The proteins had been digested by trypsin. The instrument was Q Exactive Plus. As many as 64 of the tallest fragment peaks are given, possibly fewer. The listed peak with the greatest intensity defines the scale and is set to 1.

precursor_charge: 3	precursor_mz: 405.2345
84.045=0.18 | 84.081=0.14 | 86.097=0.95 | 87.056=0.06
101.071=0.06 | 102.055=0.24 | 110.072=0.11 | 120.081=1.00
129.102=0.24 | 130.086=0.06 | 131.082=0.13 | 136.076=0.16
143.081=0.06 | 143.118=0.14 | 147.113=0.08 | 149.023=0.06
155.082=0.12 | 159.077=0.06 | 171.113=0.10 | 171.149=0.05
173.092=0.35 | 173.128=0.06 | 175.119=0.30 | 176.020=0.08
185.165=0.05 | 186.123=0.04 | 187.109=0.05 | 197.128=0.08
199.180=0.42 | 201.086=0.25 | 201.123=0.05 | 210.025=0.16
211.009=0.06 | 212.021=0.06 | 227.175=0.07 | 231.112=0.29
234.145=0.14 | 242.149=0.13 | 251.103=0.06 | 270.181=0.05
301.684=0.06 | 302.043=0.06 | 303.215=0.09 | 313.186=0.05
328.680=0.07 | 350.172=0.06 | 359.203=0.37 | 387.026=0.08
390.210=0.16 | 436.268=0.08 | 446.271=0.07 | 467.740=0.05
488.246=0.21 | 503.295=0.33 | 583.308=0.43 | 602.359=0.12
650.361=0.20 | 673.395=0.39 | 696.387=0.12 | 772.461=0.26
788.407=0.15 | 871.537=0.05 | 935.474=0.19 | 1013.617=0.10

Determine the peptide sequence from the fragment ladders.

The neutral mass of the precursor (m/z 405.2345, 3+) is 1212.682 Da.

y ions read from the C-terminal end; the starting point is water plus a proton (19.018):
y1 175.119: +156.101 = R
y2 303.215: +128.096 = K
y4 503.295: +200.080 = a gap that could be A + E
y5 602.359: +99.064 = V
y6 673.395: +71.036 = A
y7 772.461: +99.066 = V
y8 871.537: +99.076 = V
y10 1013.617: +142.080 = a mass that would fit A + A
Step from the final y ion to the whole peptide (MH+): 200.07 = a gap that could be A + E

That gives {200.07}{142.080}VVAV{200.080}KR; these steps do not settle the rest.

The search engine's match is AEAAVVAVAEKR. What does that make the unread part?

200.07: AE, 200.080 by calculation
142.080: AA, 142.074 by calculation
200.080: AE, 200.080 by calculation
Whole peptide: calculated 1212.683 Da, measured 1212.682.

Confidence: firm
Peaks accounted for: 673.395 is y6, 173.092 is a2, 503.295 is y4, 175.119 is y1, 772.461 is y7, 201.086 is b2, 102.055 is immonium E, 84.045 is immonium E-H2O, 84.081 is immonium K-NH3, 242.149 is AAV internal, 602.359 is y5, 1013.617 is y10, 303.215 is y2, 436.268 is y8^2, 301.684 is y5^2, 270.181 is AVV internal, 871.537 is y8